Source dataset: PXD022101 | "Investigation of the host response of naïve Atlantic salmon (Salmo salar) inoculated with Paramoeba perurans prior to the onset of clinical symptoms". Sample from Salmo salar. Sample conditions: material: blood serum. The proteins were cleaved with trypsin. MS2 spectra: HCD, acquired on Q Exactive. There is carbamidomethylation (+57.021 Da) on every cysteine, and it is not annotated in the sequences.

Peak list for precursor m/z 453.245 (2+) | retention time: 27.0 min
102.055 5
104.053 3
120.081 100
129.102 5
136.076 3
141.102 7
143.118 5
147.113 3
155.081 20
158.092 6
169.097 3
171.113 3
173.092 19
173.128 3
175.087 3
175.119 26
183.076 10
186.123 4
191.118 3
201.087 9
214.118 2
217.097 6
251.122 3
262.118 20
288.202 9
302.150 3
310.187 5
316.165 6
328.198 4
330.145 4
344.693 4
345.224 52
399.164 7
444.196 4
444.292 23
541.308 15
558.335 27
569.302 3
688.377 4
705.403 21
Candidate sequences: {"EAFNVGIR": 0.99}
PTMs: none; Theoretical neutral mass: 904.4767 Da; Explained intensity: 81%; Protein match: Betaine--homocysteine S-methyltransferase 1 (bhmt, A0A1S3LST5); Species: Salmo salar; Precursor neutral mass: 904.475 Da
Labelled peaks: {"y1": 175.12, "y2": 288.20, "y3": 345.22, "y4": 444.29, "y5": 558.34, "y6": 705.40, "b2": 201.09, "y1-NH3": 158.09, "y3-NH3": 328.20, "y5-NH3": 541.31, "y6-NH3": 688.38, "y6-NH3++": 344.69, "b2-H2O": 183.08, "b3-H2O": 330.15, "a1": 102.06, "a2": 173.09, "internal-GI-CO": 143.12, "internal-GI": 171.11, "internal-NV-CO": 186.12, "internal-NV": 214.12, "internal-FN": 262.12, "imm. F": 120.08}